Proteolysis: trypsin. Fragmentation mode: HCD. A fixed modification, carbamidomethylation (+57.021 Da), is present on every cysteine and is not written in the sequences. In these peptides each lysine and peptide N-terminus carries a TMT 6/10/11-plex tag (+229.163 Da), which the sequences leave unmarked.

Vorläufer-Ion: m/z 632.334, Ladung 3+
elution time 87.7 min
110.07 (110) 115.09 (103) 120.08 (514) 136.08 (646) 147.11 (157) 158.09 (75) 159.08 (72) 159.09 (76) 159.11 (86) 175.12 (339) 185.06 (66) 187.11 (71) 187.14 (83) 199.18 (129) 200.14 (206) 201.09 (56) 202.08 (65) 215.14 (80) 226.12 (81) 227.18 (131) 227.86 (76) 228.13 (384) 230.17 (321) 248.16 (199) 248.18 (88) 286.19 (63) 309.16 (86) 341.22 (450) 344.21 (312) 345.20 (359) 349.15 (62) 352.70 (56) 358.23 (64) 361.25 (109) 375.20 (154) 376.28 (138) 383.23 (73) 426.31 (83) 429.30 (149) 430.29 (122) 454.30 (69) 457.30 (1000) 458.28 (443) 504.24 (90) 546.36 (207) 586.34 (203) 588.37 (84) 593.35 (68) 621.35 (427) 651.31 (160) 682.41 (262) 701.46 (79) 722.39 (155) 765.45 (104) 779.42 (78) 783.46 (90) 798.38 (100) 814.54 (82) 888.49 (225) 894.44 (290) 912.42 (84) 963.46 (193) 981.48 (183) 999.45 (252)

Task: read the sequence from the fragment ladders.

The precursor appears at m/z 632.334 with charge 3+; its neutral mass is 1893.980 Da.

In the y series, reading runs from the C-terminus and begins at water plus a proton (19.018):
y1 175.12: +156.10 = R
y3 375.20: +200.08 = perhaps A + E (order unknown)
y4 504.24: +129.04 = E
y5 651.31: +147.07 = F
y6 798.38: +147.07 = F
y7 912.42: +114.04 = N
y8 999.45: +87.03 = S
From the final y ion to the full peptide (MH+): 895.54 = an unassigned stretch

The b ions, taken from the N-terminus, build up from a proton (1.007):
b1 344.21: +343.20 = N with the terminal +229.16
b2 457.30: +113.09 = L/I
b4 682.41: +225.11 = perhaps P + Q (order unknown)
b5 783.46: +101.05 = T

Between the cleavages of b 783.46 and y 999.45, by the precursor mass: 113.08 = L/I

From these steps alone: NL[225.11 Da]TLSNFFE[200.08 Da]R. Read L as L or I.

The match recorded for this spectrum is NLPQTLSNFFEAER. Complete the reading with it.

225.11 Da is PQ, whose residues add up to 225.111.
200.08 Da is AE, whose residues add up to 200.080.
Whole peptide: calculated 1893.979 Da, measured 1893.980.

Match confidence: 99%
Assigned peaks:
120.08	Imm-F
158.09	y1-NH3
175.12	y1
230.17	cleaved tag
344.21	b1
349.15	internal SNF
375.20	y3
429.30	a2
457.30	b2
504.24	y4
651.31	y5
682.41	b4
765.45	b5-H2O
783.46	b5
798.38	y6
912.42	y7
999.45	y8